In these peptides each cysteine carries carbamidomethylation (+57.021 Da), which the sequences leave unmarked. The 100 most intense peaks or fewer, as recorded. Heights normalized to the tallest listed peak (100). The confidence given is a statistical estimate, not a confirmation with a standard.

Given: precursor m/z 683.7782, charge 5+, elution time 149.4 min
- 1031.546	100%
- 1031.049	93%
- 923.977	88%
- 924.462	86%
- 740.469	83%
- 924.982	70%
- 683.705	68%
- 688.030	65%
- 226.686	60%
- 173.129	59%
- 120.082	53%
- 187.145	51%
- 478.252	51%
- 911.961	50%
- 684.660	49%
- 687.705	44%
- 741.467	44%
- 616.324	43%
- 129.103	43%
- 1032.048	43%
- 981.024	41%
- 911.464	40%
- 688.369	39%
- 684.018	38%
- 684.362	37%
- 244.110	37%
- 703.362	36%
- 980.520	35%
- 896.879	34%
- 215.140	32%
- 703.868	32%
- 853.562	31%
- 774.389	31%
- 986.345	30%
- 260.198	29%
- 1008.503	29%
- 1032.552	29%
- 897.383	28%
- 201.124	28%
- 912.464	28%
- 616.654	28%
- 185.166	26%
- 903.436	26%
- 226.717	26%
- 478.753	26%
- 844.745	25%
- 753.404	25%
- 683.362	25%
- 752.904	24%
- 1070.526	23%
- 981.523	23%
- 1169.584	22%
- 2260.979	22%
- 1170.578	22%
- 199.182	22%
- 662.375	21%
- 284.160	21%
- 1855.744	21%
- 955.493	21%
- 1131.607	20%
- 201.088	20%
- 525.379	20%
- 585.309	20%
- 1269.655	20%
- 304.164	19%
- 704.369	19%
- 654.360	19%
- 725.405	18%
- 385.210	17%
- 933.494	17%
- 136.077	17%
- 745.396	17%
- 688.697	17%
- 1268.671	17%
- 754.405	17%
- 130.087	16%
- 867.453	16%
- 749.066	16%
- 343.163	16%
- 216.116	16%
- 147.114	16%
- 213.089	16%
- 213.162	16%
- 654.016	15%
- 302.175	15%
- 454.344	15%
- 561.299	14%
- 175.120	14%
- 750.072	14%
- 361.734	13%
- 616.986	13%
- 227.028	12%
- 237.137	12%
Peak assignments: 175.120 = y1 +R; 304.164 = y2 +E; 561.299 = y4 +KE; 955.493 = y8; 478.252 = y8++; 1070.526 = y9 +D; 1169.584 = y10 +V; 585.309 = y10++; 1268.671 = y11 +V; 703.362 = y12++ +H; 752.904 = y13++ +V; 923.977 = y16++ +NDI; 616.324 = y16+++; 980.520 = y17++ +I; 654.016 = y17+++; 1031.049 = y18++ +T; 687.705 = y18+++; 725.405 = y19+++ +I; 454.344 = b4; 525.379 = b5 +A; 740.469 = b7 +TN; 853.562 = b8 +I; 361.734 = b7-H2O++; 284.160 = TSI-H2O internal; 302.175 = TSI internal; 343.163 = IND internal; 478.753 = y8++ 13C; 616.654 = y16+++ 13C; 616.986 = y16+++ 13C2; 703.868 = y12++ 13C; 704.369 = y12++ 13C2; 741.467 = b7 13C; 753.404 = y13++ 13C; 981.024 = y17++ 13C; 981.523 = y17++ 13C2; 1031.546 = y18++ 13C; 1032.048 = y18++ 13C2; 1032.552 = y18++ 13C3; 1170.578 = y10 13C
Possible identities:
#1 KIVLATNIAETSITINDIVHVVDSGLHKEER [confident, 99%]
Chemical formula: C149H252N42O49
Theoretical neutral mass: 3413.8518 Da
Intensity explained: 43%
Bond coverage: 17 of 30
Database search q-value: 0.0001
Protein: ATP-dependent RNA helicase DHX30 (DHX30, Q7L2E3)
Location: 726-756
Protein's organism: Homo sapiens

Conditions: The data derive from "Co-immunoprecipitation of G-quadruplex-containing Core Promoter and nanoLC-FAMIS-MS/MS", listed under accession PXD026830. Organism: Homo sapiens. The study asks how G-quadruplex structures in core promoter DNA influence transcription by identifying nuclear proteins that bind a biotin-labeled G4-forming core promoter DNA. Pull-downs with HEK293T nuclear extract were done with or without the G4-stabilizing ligand TMPyP4 (20 µM). Sample details: strain: HEK293T; material: nuclear extract; extract: pull-down with biotinylated G4-containing core promoter DNA; treatment: vehicle (DMSO). Enzymatic digestion was performed using trypsin. Peptides were fragmented with HCD and the spectra were recorded on Orbitrap Exploris 480.